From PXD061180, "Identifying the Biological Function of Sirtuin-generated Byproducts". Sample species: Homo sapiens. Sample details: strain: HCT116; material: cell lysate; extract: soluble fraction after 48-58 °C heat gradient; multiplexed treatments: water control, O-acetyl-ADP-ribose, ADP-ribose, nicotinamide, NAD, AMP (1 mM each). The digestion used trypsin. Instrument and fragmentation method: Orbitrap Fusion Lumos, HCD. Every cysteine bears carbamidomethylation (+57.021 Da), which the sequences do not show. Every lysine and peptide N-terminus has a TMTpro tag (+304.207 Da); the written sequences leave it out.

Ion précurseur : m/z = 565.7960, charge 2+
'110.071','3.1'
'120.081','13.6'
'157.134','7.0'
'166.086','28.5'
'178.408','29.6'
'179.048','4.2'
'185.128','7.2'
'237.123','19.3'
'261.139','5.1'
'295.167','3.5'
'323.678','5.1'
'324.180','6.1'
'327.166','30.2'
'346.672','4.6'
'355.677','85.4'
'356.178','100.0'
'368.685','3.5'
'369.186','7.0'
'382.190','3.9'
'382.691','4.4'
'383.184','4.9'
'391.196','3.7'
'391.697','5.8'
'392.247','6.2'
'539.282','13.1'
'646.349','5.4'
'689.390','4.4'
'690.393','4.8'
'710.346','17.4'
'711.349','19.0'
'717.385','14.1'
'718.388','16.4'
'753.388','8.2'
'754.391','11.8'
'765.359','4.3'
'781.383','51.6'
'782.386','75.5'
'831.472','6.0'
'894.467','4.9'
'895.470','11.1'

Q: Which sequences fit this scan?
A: SM[+15.9949]NGALAF
Reliability: confident

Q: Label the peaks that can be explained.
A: imm(F) (120.081), y1 (166.086), y2 (237.123), b1 (392.247), b2 (539.282), b4-CH4SO (646.349), b4 (710.346), b5-CH4SO (717.385), a5 (753.388), b5 (781.383), b6 (894.467)